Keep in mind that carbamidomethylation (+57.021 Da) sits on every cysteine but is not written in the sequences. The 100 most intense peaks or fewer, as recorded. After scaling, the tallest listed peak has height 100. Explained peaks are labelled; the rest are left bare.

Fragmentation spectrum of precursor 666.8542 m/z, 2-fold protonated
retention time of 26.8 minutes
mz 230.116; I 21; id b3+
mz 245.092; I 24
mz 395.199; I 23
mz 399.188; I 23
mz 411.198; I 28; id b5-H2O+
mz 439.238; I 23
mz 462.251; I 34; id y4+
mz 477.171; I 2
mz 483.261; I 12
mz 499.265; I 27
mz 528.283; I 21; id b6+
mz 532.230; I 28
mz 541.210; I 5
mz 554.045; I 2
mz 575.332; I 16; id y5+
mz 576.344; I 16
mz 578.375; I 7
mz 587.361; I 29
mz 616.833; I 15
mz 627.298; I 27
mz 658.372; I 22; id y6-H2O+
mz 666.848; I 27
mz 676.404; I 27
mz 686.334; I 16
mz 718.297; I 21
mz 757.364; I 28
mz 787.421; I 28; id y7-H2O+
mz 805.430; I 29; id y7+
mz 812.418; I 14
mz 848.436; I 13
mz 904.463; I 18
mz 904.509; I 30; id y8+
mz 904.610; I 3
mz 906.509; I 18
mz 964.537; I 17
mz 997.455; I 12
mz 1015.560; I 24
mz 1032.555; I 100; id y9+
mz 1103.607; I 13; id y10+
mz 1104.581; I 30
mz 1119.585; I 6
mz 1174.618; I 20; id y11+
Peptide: TGAAQVETLDSLK
Assignment confidence: very high
Chemical formula: C56H97N15O22; Theoretical neutral mass: 1331.6933 Da; Error: +0.4 ppm; Matched intensity: 40%; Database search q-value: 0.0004; Source protein: Cilia- and flagella-associated protein 45 (CFAP45, A8I9E8); Position in protein: 30-42; Neutral mass: 1331.694 Da; Order not fixed by the main ion series: T1-G2, E7-T8, D10-K13

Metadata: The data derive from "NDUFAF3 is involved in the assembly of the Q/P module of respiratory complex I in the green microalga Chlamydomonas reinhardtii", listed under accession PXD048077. The sample is from Chlamydomonas reinhardtii. Proteolysis was carried out with trypsin. Instrument used: Q Exactive.